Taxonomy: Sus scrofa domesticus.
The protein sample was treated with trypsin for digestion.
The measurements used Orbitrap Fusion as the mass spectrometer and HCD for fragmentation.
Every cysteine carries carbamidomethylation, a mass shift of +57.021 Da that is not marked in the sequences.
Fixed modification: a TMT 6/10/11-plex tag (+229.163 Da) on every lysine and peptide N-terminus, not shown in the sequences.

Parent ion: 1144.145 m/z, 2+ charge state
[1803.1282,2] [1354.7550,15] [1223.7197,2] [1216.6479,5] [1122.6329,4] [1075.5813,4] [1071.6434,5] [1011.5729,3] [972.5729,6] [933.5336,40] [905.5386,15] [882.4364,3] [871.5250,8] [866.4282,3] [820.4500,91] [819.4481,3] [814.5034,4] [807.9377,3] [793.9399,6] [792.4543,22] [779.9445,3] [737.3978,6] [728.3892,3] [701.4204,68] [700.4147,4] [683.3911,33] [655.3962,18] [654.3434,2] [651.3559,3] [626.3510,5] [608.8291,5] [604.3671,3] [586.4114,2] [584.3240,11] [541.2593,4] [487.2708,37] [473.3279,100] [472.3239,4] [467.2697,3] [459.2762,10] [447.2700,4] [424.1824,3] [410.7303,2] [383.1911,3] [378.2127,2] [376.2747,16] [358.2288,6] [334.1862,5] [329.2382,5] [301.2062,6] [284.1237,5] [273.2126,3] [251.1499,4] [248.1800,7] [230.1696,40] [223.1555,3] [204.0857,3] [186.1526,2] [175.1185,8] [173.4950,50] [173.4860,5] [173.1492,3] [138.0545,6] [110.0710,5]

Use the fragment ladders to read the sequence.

At charge 2+, a precursor m/z of 1144.145 gives a neutral mass of 2286.275 Da.

y ladder as read from the C-terminus, with water plus a proton (19.018) as the base:
y1 376.2747: +357.2569 = K(+229.16)
y2 473.3279: +97.0532 = P
y3 604.3671: +131.0392 = M
y4 701.4204: +97.0533 = P
y5 814.5034: +113.0830 = L/I
y6 871.5250: +57.0216 = G
y7 972.5729: +101.0479 = T
y8 1071.6434: +99.0705 = V
y? 1354.7550: +283.1116 = an open gap
Interval from the last y ion to the full peptide (MH+): 932.53 = an open gap

The b series is read from the N-terminus and starts from a proton (1.007):
b1 301.2062: +300.1989 = A with the terminal +229.16
b2 358.2288: +57.0226 = G
b3 487.2708: +129.0420 = E
b4 584.3240: +97.0532 = P
b5 683.3911: +99.0671 = V
b6 820.4500: +137.0589 = H
b7 933.5336: +113.0836 = L/I
b? 1216.6479: +283.1143 = a mass that would fit P + W

That gives AGEPVHL<gap 283.1143>VTGLPMPK; these steps do not settle the rest. Mass does not tell L from I, so L stands for either.

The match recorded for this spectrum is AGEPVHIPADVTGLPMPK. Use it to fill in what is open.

- PAD: calculated 283.117, observed 283.1143
The peptide's calculated mass is 2286.281 Da.

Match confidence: high, 99%
Peak annotations: imm H (110.0710); int. HI-CO (223.1555); tag ion (230.1696); int. HI (251.1499); a(1) (273.2126); int. GEP (284.1237); b(1) (301.2062); int. PVH (334.1862); b(2) (358.2288); y(1) (376.2747); int. GEPV (383.1911); int. PVHI (447.2700); a(3) (459.2762); y(2) (473.3279); b(3) (487.2708); int. PADVTG (541.2593); b(4) (584.3240); y(3) (604.3671); b(10)^2 (608.8291); a(5) (655.3962); b(5) (683.3911); y(4) (701.4204); b(13)-H2O^2 (728.3892); b(13)^2 (737.3978); a(6) (792.4543); b(14)^2 (793.9399); y(5) (814.5034); b(6) (820.4500); y(6) (871.5250); a(7) (905.5386); b(7) (933.5336); y(7) (972.5729); y(8) (1071.6434); b(10) (1216.6479); y(11) (1354.7550)